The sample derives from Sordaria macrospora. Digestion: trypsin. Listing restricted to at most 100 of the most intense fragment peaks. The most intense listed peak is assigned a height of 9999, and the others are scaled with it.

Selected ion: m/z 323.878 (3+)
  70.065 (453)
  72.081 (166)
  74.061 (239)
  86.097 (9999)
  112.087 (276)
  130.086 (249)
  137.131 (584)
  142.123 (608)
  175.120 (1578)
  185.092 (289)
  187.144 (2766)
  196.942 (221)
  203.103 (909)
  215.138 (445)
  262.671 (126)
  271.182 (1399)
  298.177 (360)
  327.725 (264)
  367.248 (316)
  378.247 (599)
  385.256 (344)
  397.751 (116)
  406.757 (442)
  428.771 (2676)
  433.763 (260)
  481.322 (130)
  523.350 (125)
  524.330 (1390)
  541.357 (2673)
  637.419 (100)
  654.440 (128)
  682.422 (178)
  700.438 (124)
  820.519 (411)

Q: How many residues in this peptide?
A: Its length is 8 residues.

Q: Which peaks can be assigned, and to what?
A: 70.07 = imm. P, 74.06 = imm. T, 86.10 = imm. L/I, 112.09 = imm. R-17, 175.12 = y1, 185.09 = int(TT-18), 187.14 = a2, 203.10 = int(TT), 215.14 = b2, 262.67 = y4-17^2, 271.18 = y4^2, 298.18 = b3-18, 327.73 = y5^2, 367.25 = int(PLR), 378.25 = y6^2, 428.77 = y7^2, 524.33 = y4-17, 541.36 = y4, 637.42 = y5-17, 654.44 = y5

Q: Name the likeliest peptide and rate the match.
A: ITTIPLRR (confidence 99%)

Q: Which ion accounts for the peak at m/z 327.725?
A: At m/z 327.725: y5^2, corresponding to the last 5 residues (IPLRR), charge 2+.

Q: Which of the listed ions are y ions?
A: y1, y4, y5, y6 and y7.